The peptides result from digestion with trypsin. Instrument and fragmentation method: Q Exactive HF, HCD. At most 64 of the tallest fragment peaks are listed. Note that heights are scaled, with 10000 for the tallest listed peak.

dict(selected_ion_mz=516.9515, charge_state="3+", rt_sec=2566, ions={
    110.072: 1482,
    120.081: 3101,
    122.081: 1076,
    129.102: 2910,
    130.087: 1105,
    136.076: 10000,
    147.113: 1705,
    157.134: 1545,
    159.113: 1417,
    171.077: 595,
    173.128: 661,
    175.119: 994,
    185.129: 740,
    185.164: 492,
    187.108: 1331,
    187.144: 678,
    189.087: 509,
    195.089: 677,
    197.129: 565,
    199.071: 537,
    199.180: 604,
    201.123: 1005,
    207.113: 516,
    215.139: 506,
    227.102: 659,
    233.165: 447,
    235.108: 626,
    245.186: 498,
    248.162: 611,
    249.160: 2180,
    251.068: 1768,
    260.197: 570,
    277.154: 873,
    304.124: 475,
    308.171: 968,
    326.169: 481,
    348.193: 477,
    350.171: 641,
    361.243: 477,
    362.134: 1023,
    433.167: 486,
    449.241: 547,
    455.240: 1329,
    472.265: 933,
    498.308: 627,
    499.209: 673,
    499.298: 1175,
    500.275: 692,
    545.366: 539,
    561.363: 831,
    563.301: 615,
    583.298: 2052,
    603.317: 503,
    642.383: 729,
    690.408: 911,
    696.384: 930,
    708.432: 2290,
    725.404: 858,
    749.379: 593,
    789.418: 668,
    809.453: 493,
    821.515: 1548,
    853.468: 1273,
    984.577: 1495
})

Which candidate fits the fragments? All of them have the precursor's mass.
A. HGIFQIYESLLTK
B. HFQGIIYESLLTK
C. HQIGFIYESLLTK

Option: A; peptide: HGIFQIYESLLTK. How many b and y ions match? 11 for A, 8 for B and 8 for C.

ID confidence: confident
Fragment assignments:
- imm. H, 110.072
- imm. F, 120.081
- y1-H2O, 129.102
- y1-NH3, 130.087
- imm. Y, 136.076
- y1, 147.113
- b2, 195.089
- y2, 248.162
- b3, 308.171
- y3, 361.243
- b4, 455.240
- y5, 561.363
- b5, 583.298
- y6, 690.408
- b6, 696.384
- y7, 853.468